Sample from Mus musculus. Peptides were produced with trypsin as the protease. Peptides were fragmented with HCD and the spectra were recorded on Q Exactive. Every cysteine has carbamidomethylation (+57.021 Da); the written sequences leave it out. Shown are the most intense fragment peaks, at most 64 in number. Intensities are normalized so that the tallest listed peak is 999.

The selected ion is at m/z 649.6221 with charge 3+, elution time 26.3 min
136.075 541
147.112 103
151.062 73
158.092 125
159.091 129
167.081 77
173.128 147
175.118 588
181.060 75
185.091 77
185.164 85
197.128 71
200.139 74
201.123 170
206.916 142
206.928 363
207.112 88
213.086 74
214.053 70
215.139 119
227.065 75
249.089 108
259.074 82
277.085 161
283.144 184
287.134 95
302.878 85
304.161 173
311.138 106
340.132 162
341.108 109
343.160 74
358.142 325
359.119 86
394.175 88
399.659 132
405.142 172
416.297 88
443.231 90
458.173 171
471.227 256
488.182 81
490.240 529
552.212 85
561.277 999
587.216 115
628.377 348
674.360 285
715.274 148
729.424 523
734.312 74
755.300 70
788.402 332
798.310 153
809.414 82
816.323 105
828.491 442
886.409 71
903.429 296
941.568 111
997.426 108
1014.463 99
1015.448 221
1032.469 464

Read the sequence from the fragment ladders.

Precursor: m/z 649.6221; charge: 3+; neutral mass: 1945.844 Da.

From the C-terminus, the y series, with water plus one proton (19.018) as its origin:
y1 175.118: +156.100 = R
y2 304.161: +129.043 = E
y3 490.240: +186.079 = W
y4 561.277: +71.037 = A
y5 674.360: +113.083 = L/I
y6 788.402: +114.042 = N
y7 903.429: +115.027 = D
y8 1032.469: +129.040 = E
Beyond the last y ion, up to the whole peptide (MH+): 914.38 = a gap, left open

b ladder, starting at 1.007 for a proton, read from the N-terminus:
b2 311.138: +310.131 = a gap that may be F + Y (this step gives no order)
b3 458.173: +147.035 = M(+15.99)
b4 587.216: +129.043 = E
b5 715.274: +128.058 = Q
b6 816.323: +101.049 = T

Joining the ladders at b 816.323 and y 1032.469: 99.07 = V

These steps get as far as <gap 310.131>M(+15.99)EQTVEDNLAWER, leaving the gaps open. Each L may be isoleucine.

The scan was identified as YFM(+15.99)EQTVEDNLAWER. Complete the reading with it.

Gap 310.131 -> YF (310.132)
The peptide's calculated mass is 1945.852 Da.

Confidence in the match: 0.99
Fragment annotation: 136.075 is Y immonium, 158.092 is y1-NH3, 159.091 is W immonium, 173.128 is TV-CO internal, 175.118 is y1, 201.123 is TV internal, 249.089 is M(+15.99)E-CO internal, 259.074 is M(+15.99)E-H2O internal, 277.085 is M(+15.99)E internal, 283.144 is a2, 287.134 is y2-NH3, 304.161 is y2, 311.138 is b2, 341.108 is EDN-H2O internal, 343.160 is DNL internal, 359.119 is EDN internal, 394.175 is b3-CH4SO, 405.142 is M(+15.99)EQ internal, 458.173 is b3, 490.240 is y3, 552.212 is FM(+15.99)EQ internal, 561.277 is y4, 587.216 is b4, 674.360 is y5, 715.274 is b5, 788.402 is y6, 798.310 is b6-H2O, 816.323 is b6, 886.409 is y7-NH3, 903.429 is y7, 1014.463 is y8-H2O, 1015.448 is y8-NH3, 1032.469 is y8